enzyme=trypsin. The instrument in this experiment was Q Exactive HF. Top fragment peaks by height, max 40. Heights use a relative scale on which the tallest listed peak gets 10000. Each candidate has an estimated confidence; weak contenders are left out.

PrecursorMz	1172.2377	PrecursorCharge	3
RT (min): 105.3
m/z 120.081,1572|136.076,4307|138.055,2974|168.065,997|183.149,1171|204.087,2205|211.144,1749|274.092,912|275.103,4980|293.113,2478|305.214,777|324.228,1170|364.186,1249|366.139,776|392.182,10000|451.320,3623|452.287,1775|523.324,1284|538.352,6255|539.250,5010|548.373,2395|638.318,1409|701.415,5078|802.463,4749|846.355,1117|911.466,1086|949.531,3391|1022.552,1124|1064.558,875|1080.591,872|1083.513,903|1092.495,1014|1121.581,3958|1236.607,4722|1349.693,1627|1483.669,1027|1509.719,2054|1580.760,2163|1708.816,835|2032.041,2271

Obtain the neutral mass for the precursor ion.
With 1.00728 as the proton mass, (m/z − 1.00728) × 3 = 3513.691 Da.

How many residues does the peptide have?
28 residues in total.

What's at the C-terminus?
Residue: lysine (K).

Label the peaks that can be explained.
451.320 -> y1 +K(tmtpro), 538.352 -> y2 +S, 701.415 -> y3 +Y, 802.463 -> y4 +T, 949.531 -> y5 +F, 1064.558 -> y6 +D, 1121.581 -> y7 +G, 1236.607 -> y8 +D, 1349.693 -> y9 +I, 1509.719 -> y10 +C(cam), 1580.760 -> y11 +A, 1708.816 -> y12 +Q, 2032.041 -> y15 +PLL, 293.113 -> b2 +(ac)-SY, 392.182 -> b3 +V, 539.250 -> b4 +F, 638.318 -> b5 +V, 1483.669 -> b13, 275.103 -> b2-18, 364.186 -> a3, 183.149 -> internal-PL-28, 211.144 -> internal-PL, 324.228 -> internal-PLL, 452.287 -> internal-PLLQ, 523.324 -> internal-PLLQA, 120.081 -> imm(F), 136.076 -> imm(Y), 305.214 -> intact tag

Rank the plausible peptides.
(ac)-SYVFVNDSSQTNVPLLQAC(cam)IDGDFTYSK(tmtpro) - confident, 99%

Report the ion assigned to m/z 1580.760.
m/z 1580.760 corresponds to y11, i.e. the last 11 residues (ACIDGDFTYSK), charge 1+.